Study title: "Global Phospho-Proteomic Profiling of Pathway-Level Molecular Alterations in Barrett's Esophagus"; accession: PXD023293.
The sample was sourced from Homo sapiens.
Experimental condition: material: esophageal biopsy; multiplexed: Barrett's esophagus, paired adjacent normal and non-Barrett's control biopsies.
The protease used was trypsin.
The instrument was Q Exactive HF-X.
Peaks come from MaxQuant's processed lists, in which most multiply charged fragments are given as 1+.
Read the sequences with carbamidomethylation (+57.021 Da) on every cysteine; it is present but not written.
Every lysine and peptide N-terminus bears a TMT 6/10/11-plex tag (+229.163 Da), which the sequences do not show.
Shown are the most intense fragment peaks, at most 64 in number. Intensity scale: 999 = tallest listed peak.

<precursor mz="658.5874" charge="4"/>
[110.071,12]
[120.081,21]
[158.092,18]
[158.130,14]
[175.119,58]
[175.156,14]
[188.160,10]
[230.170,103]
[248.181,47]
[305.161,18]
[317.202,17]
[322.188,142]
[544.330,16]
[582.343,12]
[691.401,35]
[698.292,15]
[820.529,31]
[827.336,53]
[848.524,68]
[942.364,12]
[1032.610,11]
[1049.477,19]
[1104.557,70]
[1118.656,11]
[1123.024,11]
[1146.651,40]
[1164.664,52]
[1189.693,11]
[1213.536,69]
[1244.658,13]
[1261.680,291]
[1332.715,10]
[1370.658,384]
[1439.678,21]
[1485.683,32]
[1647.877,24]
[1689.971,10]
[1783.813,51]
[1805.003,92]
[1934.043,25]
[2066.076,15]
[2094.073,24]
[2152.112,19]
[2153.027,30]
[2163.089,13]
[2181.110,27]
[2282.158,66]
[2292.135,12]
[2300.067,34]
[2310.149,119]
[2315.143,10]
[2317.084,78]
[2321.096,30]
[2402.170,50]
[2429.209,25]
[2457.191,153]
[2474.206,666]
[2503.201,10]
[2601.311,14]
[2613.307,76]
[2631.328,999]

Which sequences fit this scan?
SSSKPSNN[+0.9840]AKDECSEFR [firm]

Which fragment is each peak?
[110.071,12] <?>
[120.081,21] <F immonium>
[158.092,18] <y1-NH3>
[158.130,14] <?>
[175.119,58] <y1>
[175.156,14] <?>
[188.160,10] <?>
[230.170,103] <tag ion>
[248.181,47] <?>
[305.161,18] <y2-NH3>
[317.202,17] <b1>
[322.188,142] <y2>
[544.330,16] <internal-N[+0.9840]AK>
[582.343,12] <?>
[691.401,35] <?>
[698.292,15] <y5>
[820.529,31] <a4>
[827.336,53] <y6>
[848.524,68] <b4>
[942.364,12] <y7>
[1032.610,11] <b6>
[1049.477,19] <?>
[1104.557,70] <?>
[1118.656,11] <a7>
[1123.024,11] <?>
[1146.651,40] <b7>
[1164.664,52] <?>
[1189.693,11] <?>
[1213.536,69] <?>
[1244.658,13] <b8-NH3>
[1261.680,291] <b8>
[1332.715,10] <b9>
[1370.658,384] <y9>
[1439.678,21] <?>
[1485.683,32] <y10>
[1647.877,24] <?>
[1689.971,10] <b10>
[1783.813,51] <y13>
[1805.003,92] <b11>
[1934.043,25] <b12>
[2066.076,15] <a13>
[2094.073,24] <b13>
[2152.112,19] <?>
[2153.027,30] <?>
[2163.089,13] <b14-H2O>
[2181.110,27] <b14>
[2282.158,66] <a15>
[2292.135,12] <b15-H2O>
[2300.067,34] <?>
[2310.149,119] <b15>
[2315.143,10] <y16>
[2317.084,78] <?>
[2321.096,30] <?>
[2402.170,50] <?>
[2429.209,25] <?>
[2457.191,153] <?>
[2474.206,666] <?>
[2503.201,10] <?>
[2601.311,14] <?>
[2613.307,76] <?>
[2631.328,999] <precursor>

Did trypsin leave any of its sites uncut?
1, C-terminal to K10.

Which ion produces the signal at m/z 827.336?
m/z 827.336 is labelled y6, which refers to the last 6 residues (ECSEFR), charge 1+.

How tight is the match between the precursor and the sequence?
The mass error is -0.4 ppm, as the calculated m/z is 658.5876.